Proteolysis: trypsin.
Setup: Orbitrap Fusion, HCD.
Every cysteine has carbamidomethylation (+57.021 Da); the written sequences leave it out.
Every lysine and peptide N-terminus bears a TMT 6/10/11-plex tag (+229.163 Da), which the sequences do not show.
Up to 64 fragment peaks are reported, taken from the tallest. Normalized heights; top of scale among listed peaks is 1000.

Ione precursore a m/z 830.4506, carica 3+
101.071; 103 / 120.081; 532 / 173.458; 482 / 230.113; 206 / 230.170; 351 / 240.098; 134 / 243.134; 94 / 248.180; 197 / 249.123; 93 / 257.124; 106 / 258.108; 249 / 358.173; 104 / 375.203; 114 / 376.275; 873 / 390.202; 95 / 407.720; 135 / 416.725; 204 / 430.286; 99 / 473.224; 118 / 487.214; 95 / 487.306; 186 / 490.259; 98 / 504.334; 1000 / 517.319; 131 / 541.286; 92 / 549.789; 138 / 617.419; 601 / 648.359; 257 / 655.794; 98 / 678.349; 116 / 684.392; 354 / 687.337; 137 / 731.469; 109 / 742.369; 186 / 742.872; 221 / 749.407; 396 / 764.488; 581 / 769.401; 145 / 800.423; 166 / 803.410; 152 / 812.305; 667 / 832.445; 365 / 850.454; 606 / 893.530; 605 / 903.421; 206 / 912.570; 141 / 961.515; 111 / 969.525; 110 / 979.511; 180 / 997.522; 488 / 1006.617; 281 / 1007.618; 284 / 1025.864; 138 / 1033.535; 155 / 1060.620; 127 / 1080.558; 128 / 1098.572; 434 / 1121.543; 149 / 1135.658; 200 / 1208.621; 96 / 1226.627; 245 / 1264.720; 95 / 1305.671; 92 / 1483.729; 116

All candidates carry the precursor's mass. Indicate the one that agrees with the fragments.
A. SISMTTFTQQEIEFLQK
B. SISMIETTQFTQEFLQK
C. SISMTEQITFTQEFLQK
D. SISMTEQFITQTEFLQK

A. Matching the b and y ions to the spectrum gives 16 for A, 9 for B, 9 for C and 9 for D.

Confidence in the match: 0.99
Ions assigned: 376.275 is y1 | 504.334 is y2 | 617.419 is y3 | 764.488 is y4 | 893.530 is y5 | 1006.617 is y6 | 1135.658 is y7 | 430.286 is b2 | 517.319 is b3 | 648.359 is b4 | 749.407 is b5 | 850.454 is b6 | 997.522 is b7 | 1098.572 is b8 | 1226.627 is b9 | 1483.729 is b11 | 487.306 is y2-NH3 | 832.445 is b6-H2O | 979.511 is b7-H2O | 1080.558 is b8-H2O | 1208.621 is b9-H2O | 969.525 is a7 | 230.113 is int. TQ | 240.098 is int. QE-H2O | 243.134 is int. EI | 249.123 is int. TF | 257.124 is int. QQ | 258.108 is int. QE | 358.173 is int. TQQ | 390.202 is int. IEF | 487.214 is int. TQQE | 101.071 is imm. Q | 120.081 is imm. F | 230.170 is whole tag | 1007.618 is y6 13C